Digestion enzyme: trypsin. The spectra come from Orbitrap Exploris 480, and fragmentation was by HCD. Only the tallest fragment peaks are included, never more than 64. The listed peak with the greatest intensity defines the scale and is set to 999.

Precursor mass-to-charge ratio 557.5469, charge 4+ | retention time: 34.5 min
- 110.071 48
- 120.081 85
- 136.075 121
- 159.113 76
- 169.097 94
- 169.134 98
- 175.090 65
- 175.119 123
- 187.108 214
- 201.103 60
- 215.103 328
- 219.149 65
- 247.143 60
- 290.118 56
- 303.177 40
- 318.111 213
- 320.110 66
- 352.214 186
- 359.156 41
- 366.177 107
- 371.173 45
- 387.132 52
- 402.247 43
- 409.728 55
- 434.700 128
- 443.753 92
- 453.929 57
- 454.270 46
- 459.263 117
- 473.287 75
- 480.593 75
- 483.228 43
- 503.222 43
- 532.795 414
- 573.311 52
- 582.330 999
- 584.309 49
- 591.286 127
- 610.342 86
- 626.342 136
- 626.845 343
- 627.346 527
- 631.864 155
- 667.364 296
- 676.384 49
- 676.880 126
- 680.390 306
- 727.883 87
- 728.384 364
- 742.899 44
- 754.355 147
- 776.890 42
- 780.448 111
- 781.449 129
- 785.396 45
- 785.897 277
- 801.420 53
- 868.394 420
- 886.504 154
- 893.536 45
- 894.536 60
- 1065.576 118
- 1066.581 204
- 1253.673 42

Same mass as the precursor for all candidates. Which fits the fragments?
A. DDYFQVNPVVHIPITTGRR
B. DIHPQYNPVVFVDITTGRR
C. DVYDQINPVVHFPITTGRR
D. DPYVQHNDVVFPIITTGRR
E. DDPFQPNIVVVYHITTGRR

Choose B, DIHPQYNPVVFVDITTGRR.

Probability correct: 0.99
Peak labels:
ion	m/z
y1	175.119
y6++	352.214
y7++	409.728
y8++	459.263
y9++	532.795
y10++	582.330
y11++	631.864
y12++	680.390
y12+++	453.929
b3	366.177
b5	591.286
b6	754.355
b7	868.394
b7++	434.700
b8++	483.228
y5-NH3	573.311
y7-NH3	801.420
internal VF-CO	219.149
internal VF	247.143
internal PQYN	503.222
Imm-H	110.071
Imm-F	120.081
Imm-Y	136.075
Likely interfering peptide: VDCVSVGDLLGHAVQR (3+, m/z 556.62): b2 215.103, y2 303.177, b3 318.111, y3 402.247, y5 610.342, y6 667.364, y7 780.448, y8 893.536, y10 1065.576